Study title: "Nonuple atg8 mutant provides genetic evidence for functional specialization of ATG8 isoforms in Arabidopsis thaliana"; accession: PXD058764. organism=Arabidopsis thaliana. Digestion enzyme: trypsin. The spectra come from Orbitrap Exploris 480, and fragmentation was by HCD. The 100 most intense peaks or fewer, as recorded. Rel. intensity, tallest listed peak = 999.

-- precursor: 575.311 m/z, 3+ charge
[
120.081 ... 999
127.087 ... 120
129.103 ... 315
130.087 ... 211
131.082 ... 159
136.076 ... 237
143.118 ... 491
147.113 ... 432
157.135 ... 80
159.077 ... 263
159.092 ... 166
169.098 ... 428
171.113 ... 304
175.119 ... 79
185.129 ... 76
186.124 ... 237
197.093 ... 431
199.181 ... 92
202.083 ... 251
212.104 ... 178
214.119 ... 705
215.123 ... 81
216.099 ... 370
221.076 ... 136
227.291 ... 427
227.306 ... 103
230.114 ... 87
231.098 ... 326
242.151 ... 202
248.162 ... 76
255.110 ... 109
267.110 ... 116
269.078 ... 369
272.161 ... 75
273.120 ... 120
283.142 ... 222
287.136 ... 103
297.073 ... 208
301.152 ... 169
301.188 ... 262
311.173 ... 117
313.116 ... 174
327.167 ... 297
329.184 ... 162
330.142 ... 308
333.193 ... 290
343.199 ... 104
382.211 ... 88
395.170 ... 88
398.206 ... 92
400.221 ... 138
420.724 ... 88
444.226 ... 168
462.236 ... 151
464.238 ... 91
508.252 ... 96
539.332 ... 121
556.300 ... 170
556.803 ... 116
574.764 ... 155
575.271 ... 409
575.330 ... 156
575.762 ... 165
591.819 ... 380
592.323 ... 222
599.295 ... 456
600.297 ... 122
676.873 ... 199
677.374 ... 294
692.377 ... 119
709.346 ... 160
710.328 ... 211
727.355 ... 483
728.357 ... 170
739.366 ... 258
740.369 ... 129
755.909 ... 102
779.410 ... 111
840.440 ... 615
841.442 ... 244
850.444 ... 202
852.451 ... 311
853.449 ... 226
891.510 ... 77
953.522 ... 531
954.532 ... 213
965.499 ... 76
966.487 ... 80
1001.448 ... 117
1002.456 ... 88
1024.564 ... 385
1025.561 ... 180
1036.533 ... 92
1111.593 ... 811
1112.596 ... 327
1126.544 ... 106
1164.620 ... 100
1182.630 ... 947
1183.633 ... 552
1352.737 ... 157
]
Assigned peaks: y1 (147.113); y2 (333.193); y3 (462.236); y4 (599.295); y5 (727.355); y6 (840.440); y6++ (420.724); y7 (953.522); y8 (1024.564); y9 (1111.593); y9++ (556.300); y10 (1182.630); y10++ (591.819); y12 (1352.737); y12++ (676.873); y14++ (755.909); b2 (214.119); b3 (301.152); y1-H2O (129.103); y1-NH3 (130.087); y3-H2O (444.226); y5-H2O (709.346); y5-NH3 (710.328); y10-H2O (1164.620); b2-NH3 (197.093); b3-H2O (283.142); a2 (186.124); SA-CO internal (131.082); GI-CO internal (143.118); IA-CO internal (157.135); SA internal (159.077); GI internal (171.113); IA internal (185.129); NS internal (202.083); ASA-H2O internal (212.104); SAG internal (216.099); ASA internal (230.114); IQ internal (242.151); NSA-H2O internal (255.110); HE internal (267.110); IAS internal (272.161); NSA internal (273.120); SAGI internal (329.184); NSAG internal (330.142); IASA internal (343.199); QHE internal (395.170); IQHE internal (508.252); imm(W) (159.092); b2 isotope (215.123); y9++ isotope (556.803); y10++ isotope (592.323); y4 isotope (600.297); y12++ isotope (677.374); y5 isotope (728.357); y6 isotope (841.442); y7 isotope (954.532); y8 isotope (1025.561); y9 isotope (1112.596); y10 isotope (1183.633)
Peptide: VNSAGIASALIQHEWK (prob. 0.99)
PTMs: none; Chemical formula: C77H122N22O23; Explained intensity: 66%; Neutral mass: 1722.911 Da; Order not shown by the fragments: V1-N2, G5-I6